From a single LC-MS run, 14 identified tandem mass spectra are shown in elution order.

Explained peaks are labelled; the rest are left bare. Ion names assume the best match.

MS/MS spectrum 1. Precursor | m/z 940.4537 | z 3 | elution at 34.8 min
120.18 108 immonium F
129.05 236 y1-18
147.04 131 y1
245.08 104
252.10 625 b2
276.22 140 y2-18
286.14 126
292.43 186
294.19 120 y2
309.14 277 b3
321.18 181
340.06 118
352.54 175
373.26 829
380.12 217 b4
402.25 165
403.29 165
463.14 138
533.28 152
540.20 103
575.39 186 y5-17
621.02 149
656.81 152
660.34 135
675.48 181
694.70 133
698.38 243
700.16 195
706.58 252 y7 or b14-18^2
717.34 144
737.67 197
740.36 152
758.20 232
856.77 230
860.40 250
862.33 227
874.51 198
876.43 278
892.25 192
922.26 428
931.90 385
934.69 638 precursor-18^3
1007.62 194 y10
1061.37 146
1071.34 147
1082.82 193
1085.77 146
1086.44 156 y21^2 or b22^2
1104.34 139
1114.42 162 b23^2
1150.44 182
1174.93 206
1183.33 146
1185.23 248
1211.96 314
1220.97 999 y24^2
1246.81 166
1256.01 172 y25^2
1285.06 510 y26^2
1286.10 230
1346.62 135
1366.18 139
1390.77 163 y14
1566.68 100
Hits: {"NHGAPGDTDRHVGDLGNVTAEGGVAQFK": "90%"}
Intensity explained: 37%
Order not shown by the fragments: N1-H2, P5-D14, L15-V18, T19-G23, V24-Q26

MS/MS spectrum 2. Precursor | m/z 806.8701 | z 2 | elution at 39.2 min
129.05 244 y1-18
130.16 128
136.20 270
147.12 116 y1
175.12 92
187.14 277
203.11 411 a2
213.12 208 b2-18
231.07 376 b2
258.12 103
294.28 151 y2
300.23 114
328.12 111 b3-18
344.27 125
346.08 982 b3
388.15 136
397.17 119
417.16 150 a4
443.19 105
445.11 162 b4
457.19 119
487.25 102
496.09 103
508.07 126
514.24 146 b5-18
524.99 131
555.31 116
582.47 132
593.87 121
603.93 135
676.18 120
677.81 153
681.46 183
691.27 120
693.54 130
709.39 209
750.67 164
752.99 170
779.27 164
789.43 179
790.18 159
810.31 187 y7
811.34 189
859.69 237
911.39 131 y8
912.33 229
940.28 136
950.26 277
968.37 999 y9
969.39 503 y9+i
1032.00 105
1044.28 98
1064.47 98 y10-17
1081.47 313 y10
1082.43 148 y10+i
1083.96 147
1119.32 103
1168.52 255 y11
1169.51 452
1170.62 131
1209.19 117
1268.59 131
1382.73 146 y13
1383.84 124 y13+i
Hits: {"TEDVSLGTGENTDFK": "99%"}
Intensity explained: 47%
Order not shown by the fragments: T1-E2, G9-D13

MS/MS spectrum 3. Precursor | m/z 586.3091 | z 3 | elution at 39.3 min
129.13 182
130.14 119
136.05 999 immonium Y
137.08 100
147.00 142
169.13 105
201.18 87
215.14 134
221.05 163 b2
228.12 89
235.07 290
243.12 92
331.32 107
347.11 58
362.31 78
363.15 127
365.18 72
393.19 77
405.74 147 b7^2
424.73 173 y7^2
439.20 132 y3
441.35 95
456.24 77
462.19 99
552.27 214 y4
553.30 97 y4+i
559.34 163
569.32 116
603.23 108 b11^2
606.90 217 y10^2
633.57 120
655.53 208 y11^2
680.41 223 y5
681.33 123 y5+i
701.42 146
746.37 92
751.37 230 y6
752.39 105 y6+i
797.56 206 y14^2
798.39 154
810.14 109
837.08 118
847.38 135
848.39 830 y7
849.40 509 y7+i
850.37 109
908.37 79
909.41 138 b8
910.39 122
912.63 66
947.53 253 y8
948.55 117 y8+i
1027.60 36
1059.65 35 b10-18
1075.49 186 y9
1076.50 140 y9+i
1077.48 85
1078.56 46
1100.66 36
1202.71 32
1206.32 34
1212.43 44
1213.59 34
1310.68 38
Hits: {"YGINPHQVPAQIYTR": "99%"}
Intensity explained: 58%
Order not shown by the fragments: I3-N4, Y13-R15

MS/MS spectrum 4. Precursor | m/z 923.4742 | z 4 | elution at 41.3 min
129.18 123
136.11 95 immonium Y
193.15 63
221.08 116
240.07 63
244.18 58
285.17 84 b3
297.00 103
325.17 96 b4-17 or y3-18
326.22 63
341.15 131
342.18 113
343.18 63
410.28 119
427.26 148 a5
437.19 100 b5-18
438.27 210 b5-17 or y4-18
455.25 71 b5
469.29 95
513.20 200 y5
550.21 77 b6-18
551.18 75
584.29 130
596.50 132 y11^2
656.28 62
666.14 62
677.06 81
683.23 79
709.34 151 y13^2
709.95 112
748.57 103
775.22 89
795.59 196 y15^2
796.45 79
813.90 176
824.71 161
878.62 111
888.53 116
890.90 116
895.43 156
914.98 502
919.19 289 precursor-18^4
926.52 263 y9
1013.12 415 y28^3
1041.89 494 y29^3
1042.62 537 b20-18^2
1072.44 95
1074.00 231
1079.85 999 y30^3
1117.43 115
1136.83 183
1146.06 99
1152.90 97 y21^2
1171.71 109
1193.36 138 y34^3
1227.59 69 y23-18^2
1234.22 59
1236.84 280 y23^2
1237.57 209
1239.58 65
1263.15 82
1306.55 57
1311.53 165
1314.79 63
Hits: {"LGNGLLSGEYSKPALEKDNDTAPEHKGLQDGIAPR": "90%"}
Intensity explained: 51%
Order not shown by the fragments: G2-N3, G4-L5, G8-K12, P13-A14, L15-D20, T21-A22, P23-E24, H25-K26, G27-D30, G31-R35

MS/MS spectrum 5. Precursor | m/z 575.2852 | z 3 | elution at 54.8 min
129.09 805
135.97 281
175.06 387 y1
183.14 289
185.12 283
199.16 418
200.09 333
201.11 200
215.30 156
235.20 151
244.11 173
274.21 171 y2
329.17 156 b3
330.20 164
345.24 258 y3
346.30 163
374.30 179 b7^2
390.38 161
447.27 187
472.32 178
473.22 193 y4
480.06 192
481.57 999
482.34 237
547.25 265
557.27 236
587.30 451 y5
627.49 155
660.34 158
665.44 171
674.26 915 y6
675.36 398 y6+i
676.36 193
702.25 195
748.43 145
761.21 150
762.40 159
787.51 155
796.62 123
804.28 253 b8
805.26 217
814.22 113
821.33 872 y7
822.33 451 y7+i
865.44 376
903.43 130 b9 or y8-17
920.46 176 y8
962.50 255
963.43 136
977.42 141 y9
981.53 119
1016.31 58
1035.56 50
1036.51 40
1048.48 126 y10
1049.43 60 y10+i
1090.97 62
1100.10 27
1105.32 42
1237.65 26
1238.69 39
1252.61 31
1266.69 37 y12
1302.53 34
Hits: {"AQEEFAAGVFSNQAVR": "99%"}
Intensity explained: 37%
Order not shown by the fragments: A1-E3, F5-A6

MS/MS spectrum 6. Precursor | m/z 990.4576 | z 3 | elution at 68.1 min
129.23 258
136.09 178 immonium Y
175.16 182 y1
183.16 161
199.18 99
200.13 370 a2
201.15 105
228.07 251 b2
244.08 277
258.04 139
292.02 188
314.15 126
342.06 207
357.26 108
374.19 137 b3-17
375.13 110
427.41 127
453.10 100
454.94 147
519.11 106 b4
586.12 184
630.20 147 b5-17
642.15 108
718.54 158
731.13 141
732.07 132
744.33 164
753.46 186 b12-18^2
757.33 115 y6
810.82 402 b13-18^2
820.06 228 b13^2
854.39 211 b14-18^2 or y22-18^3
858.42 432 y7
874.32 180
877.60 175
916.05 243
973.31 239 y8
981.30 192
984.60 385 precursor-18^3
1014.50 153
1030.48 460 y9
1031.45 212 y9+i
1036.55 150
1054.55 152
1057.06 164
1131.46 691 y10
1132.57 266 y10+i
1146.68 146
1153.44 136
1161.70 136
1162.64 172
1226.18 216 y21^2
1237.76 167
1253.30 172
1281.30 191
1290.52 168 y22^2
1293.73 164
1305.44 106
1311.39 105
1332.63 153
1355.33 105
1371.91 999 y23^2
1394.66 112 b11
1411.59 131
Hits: {"QVYQQEYGRELEDSITGDTSGYFQR": "99%"}
Intensity explained: 51%
Order not shown by the fragments: Q1-V2, Q5-L11, E12-D13, S14-I15, S20-Q24

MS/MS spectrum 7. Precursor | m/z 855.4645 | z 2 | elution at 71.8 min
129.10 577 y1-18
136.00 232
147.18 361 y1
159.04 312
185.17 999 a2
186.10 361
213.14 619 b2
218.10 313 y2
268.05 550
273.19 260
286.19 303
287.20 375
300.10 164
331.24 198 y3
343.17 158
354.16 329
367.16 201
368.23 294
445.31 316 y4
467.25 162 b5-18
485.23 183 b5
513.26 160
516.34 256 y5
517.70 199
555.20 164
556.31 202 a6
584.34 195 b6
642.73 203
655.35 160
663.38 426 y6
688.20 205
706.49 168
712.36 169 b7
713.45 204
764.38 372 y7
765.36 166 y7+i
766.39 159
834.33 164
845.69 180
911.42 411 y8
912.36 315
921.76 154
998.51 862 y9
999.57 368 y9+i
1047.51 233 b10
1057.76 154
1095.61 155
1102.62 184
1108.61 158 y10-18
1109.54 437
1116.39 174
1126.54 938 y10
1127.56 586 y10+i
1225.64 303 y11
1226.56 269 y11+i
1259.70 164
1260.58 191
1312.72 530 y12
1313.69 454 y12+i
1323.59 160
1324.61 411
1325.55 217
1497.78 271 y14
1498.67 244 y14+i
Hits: {"VLGQSVQSFTFANIAK": "99%"}
Intensity explained: 58%
Order not shown by the fragments: V1-L2, G3-Q4

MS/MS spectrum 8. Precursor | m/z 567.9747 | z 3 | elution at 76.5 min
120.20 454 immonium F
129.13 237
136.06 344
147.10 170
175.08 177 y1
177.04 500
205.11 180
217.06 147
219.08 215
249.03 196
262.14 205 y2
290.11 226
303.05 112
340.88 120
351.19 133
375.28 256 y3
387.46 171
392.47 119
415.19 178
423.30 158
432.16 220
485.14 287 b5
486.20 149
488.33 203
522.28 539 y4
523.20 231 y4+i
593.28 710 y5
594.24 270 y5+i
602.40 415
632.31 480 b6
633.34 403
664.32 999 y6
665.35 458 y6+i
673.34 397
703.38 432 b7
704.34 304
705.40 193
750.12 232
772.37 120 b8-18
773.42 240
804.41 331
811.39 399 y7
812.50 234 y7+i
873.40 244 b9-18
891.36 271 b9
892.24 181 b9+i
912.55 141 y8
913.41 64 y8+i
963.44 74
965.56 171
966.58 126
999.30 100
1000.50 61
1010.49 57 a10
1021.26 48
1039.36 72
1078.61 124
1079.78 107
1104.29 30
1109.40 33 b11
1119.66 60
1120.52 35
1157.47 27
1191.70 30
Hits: {"GRTVAFASTFAAFLSR": "99%"}
Intensity explained: 50%
Order not shown by the fragments: G1-A5

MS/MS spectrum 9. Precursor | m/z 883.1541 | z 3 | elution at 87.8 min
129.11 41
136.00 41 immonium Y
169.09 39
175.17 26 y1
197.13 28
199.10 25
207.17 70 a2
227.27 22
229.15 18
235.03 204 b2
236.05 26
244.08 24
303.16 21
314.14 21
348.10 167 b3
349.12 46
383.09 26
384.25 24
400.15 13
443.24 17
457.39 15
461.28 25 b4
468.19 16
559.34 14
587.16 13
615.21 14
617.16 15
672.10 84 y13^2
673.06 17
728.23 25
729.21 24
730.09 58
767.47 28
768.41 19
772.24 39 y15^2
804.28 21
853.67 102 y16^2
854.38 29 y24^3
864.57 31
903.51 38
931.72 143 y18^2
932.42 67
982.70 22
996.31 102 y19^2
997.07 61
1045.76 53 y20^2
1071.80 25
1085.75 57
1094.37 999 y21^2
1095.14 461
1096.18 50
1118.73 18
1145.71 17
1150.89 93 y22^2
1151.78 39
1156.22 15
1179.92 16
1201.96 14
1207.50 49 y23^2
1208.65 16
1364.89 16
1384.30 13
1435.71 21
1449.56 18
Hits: {"SFLLPVEGVYSIPGRGTVVTGTLER": "90%"}
Intensity explained: 57%
Order not shown by the fragments: G8-V9, S11-I12, P13-E24

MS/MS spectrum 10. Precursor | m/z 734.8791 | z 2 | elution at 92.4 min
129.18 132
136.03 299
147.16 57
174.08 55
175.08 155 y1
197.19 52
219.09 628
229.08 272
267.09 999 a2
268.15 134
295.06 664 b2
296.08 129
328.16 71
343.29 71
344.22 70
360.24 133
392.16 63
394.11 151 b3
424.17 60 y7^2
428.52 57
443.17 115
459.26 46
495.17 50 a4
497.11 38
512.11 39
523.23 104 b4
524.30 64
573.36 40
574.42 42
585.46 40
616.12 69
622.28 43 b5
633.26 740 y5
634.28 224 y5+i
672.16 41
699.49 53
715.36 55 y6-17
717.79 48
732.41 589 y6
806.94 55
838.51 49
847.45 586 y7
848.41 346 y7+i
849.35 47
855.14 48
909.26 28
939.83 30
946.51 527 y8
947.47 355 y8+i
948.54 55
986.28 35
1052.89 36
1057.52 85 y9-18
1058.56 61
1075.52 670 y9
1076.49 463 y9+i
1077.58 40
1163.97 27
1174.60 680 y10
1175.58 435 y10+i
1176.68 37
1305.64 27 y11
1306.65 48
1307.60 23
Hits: {"YMVEVDVPFLTR": "99%"}
Intensity explained: 70%
Order not shown by the fragments: P8-T11

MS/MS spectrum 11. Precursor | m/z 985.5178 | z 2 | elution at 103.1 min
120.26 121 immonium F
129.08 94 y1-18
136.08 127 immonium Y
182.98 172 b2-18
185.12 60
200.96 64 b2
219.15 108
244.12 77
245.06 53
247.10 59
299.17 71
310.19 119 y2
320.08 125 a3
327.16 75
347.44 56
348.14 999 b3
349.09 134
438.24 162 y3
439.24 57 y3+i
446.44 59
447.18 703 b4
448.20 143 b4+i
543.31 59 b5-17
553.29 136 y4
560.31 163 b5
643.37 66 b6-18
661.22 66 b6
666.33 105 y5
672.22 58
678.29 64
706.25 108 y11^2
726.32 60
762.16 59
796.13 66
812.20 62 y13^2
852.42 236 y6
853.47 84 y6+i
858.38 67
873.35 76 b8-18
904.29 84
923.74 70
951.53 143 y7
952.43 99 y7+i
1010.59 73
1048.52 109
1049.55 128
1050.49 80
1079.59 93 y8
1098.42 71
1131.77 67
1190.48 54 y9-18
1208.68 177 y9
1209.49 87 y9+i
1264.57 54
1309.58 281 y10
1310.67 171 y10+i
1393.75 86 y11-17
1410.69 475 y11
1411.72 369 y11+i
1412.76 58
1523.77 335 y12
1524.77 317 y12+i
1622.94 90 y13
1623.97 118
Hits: {"[+42.0106]-SAFVITTEQVWLDKYK": "99%"}
Intensity explained: 77%
Order not shown by the fragments: S1-A2, Y15-K16

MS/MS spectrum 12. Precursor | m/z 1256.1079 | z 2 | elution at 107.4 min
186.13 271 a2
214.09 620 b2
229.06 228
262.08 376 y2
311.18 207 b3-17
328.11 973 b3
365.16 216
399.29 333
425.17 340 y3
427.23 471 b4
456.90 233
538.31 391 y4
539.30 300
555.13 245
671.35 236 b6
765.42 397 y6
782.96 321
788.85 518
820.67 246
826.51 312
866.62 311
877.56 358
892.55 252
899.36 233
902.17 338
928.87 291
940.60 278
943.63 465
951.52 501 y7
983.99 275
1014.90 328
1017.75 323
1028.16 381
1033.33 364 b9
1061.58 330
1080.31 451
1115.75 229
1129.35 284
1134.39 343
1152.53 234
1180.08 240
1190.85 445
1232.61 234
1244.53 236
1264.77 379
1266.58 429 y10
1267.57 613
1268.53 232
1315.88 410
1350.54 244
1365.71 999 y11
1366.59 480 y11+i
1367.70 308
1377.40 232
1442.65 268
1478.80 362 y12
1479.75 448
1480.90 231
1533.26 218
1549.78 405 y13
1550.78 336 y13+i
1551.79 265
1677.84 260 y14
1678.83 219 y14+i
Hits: {"VNNVEDYQAIVDAEWNILYDK": "99%"}
Intensity explained: 39%
Order not shown by the fragments: V1-N2, E5-D6, D12-E14, N16-I17, D20-K21

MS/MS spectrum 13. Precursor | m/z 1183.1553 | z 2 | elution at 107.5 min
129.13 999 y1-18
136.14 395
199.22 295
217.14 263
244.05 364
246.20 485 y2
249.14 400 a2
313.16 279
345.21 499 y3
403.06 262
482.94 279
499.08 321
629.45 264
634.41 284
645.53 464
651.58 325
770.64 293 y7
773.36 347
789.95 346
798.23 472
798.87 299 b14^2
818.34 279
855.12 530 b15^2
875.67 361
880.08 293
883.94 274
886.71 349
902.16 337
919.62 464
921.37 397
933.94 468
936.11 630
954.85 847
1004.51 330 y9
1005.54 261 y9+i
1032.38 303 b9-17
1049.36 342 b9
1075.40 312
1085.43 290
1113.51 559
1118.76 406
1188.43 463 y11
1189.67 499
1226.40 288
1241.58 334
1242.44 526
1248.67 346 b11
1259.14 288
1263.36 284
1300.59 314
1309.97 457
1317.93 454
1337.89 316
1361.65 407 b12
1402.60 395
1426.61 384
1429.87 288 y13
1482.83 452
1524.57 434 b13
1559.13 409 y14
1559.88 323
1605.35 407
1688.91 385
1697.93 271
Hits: {"YLSDEAKELQALYALQALVVK": "99%"}
Intensity explained: 29%
Order not shown by the fragments: Y1-K7, Q16-L18, V20-K21

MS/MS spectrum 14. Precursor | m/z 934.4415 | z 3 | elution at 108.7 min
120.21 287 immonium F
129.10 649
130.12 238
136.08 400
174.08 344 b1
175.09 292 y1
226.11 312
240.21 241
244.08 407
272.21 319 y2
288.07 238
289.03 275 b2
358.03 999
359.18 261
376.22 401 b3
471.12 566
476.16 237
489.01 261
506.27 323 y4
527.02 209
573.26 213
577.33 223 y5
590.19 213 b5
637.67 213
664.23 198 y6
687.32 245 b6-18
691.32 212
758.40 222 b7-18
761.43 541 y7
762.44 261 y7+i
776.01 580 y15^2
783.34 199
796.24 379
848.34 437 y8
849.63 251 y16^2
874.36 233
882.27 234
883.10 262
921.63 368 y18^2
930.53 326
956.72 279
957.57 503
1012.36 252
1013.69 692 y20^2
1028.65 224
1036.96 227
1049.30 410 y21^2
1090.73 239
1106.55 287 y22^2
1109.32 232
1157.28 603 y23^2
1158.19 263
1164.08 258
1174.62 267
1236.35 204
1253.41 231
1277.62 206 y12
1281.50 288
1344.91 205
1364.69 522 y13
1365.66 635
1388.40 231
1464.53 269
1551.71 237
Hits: {"[+42.0106]-MDSLTDALAGSFSVSSDLNSPSAPHPR": "99%"}
Intensity explained: 41%
Order not shown by the fragments: L8-A9, G10-S11, S13-V14, S16-N19, P24-H25

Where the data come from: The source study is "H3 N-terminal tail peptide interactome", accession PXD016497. The sample was obtained from Xenopus laevis. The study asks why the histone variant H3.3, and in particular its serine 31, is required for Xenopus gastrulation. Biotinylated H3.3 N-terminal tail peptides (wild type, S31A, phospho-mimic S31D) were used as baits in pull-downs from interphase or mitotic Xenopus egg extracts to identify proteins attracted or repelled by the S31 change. Sample details: material: egg extract; extract: biotinylated H3.3 N-terminal tail peptide pull-down, streptavidin beads. Digestion: trypsin. Fragmentation by HCD; spectra measured on Orbitrap Fusion. MS2 resolution: low (0.5 m/z tolerance).